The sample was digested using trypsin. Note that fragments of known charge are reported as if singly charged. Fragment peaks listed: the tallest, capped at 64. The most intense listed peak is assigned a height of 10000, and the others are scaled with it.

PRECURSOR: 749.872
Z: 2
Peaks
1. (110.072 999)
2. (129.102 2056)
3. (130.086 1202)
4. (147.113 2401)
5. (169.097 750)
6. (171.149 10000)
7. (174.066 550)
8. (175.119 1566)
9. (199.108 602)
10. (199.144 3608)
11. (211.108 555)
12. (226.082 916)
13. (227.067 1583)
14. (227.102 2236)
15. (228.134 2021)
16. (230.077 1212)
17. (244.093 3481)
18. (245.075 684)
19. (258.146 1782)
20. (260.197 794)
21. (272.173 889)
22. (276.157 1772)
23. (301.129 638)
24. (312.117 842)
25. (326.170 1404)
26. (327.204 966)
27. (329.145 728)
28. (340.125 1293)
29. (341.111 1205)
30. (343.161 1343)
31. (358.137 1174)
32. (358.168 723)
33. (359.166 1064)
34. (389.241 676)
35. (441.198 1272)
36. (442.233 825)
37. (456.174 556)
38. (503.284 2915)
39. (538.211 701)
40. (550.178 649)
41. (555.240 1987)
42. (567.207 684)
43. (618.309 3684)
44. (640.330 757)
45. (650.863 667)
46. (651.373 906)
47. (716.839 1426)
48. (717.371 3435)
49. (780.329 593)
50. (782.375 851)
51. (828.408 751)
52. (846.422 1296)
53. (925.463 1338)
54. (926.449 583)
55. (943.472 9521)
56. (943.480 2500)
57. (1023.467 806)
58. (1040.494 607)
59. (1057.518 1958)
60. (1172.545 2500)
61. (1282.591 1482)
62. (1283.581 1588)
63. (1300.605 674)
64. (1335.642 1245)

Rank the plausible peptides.
VVQDNPEVDNIEK
Reliability: near certain

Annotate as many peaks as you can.
m/z 129.102: y1-H2O
m/z 130.086: y1-NH3
m/z 147.113: y1
m/z 171.149: a2
m/z 199.108: int PE-CO
m/z 199.144: b2
m/z 227.102: int PE
m/z 228.134: int VQ
m/z 230.077: int DN
m/z 244.093: int QD
m/z 258.146: y2-H2O
m/z 276.157: y2
m/z 326.170: int PEV
m/z 327.204: b3
m/z 329.145: int VDN
m/z 343.161: int VQD
m/z 358.137: int QDN
m/z 389.241: y3
m/z 441.198: int PEVD
m/z 442.233: b4
m/z 456.174: int DNPE
m/z 503.284: y4
m/z 555.240: int PEVDN
m/z 618.309: y5
m/z 782.375: b7
m/z 828.408: y7-H2O
m/z 846.422: y7
m/z 925.463: y8-H2O
m/z 926.449: y8-NH3
m/z 943.472: y8
m/z 1040.494: y9-NH3
m/z 1057.518: y9
m/z 1172.545: y10
m/z 1282.591: y11-H2O
m/z 1283.581: y11-NH3
m/z 1300.605: y11